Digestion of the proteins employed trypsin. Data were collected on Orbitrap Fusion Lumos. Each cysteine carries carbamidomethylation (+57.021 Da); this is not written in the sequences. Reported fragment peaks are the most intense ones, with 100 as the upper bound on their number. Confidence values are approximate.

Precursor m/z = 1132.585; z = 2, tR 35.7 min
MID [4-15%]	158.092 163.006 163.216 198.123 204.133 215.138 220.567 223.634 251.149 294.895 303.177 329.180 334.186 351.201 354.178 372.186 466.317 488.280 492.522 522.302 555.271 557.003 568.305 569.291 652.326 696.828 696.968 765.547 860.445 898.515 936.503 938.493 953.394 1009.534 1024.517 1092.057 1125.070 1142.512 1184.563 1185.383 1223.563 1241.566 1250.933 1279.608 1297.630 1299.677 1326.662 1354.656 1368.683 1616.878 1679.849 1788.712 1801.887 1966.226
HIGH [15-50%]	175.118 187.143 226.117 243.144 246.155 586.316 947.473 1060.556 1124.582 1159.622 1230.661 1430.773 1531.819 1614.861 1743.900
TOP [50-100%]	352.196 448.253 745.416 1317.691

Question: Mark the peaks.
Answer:
- 175.118: y1
- 246.155: y2
- 488.280: y4
- 745.416: y7
- 860.445: y8
- 1060.556: y10
- 1159.622: y11
- 1230.661: y12
- 1430.773: y14
- 1531.819: y15
- 215.138: b2
- 329.180: b3
- 586.316: b5
- 947.473: b8
- 1317.691: b12
- 158.092: y1-NH3
- 1614.861: y16-CH4SO
- 1743.900: y17-CH4SO
- 568.305: b5-H2O
- 569.291: b5-NH3
- 187.143: a2
- 243.144: int NK
- 354.178: int NKE-H2O
- 372.186: int NKE

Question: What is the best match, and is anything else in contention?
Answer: TLNKEM[+15.9949]TISAVLSDGTVLEAR
Estimated confidence: very strong, 99%

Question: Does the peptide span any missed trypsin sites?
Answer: 1 skipped, after K4.

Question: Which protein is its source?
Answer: Uncharacterized protein (Fjoh_4566, A5FB60), residues 82 to 102.

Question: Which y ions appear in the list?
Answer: y1, y2, y4, y7, y8, y10, y11, y12, y14 and y15.

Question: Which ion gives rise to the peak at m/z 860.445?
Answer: That's y8 at m/z 860.445, in other words the last 8 residues (DGTVLEAR), charge 1+.